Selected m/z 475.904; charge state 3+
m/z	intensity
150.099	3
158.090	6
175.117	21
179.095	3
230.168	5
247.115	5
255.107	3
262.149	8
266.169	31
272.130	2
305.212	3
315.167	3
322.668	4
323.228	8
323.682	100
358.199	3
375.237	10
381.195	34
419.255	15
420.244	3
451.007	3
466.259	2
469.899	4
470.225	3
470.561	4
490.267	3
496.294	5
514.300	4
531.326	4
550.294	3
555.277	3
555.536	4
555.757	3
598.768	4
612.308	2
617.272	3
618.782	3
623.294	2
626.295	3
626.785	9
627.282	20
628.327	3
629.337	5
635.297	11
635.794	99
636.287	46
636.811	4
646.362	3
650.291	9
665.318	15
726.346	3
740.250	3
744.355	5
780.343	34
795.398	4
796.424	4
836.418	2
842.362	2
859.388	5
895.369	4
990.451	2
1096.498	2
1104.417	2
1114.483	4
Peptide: [+304.2071]-NMDDDRLSR
ID confidence: toss-up, 50%
Runners-up: [+304.2071]-NMDDDRISR, toss-up, 50%
I/L variants: identical fragment masses.
Precursor neutral mass: 1424.690 Da
Assignments (first sequence): 323.68 (y5++) | 780.34 (b4+) | 381.20 (y6++) | 266.17 (y4++) | 175.12 (y1+) | 419.26 (b1+) | 665.32 (b3+) | 262.15 (y2+) | 158.09 (y1-NH3+) | 629.34 (y5-NH3+) | 859.39 (y7-NH3+) | 744.36 (y6-NH3+) | 469.90 (precursor-H2O+++) | 514.30 (y4-NH3+) | 895.37 (b5+) | 470.56 (precursor-NH3+++ isotope) | 531.33 (y4+) | 626.30 (b8++) | 315.17 (y5-NH3++) | 550.29 (b2+) | 470.23 (precursor-NH3+++) | 305.21 (cleaved tag) | 646.36 (y5+)

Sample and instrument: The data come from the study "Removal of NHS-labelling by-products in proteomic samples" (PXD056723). The study covers Homo sapiens and Bos taurus. Tryptic digests labelled with TMTpro, quenched/treated with Tris, hydroxylamine or methylamine (or methanol, ammonium hydroxide for protein mix, 3 h); channels pooled and phosphopeptides enriched with magnetic Zr IMAC beads; LC-MS/MS on Orbitrap Ascend. Recorded for this sample: strain: Expi293; material: cell line tryptic peptides; treatment: Tris quench. enzyme=trypsin. The spectra come from Orbitrap Ascend, and fragmentation was by HCD.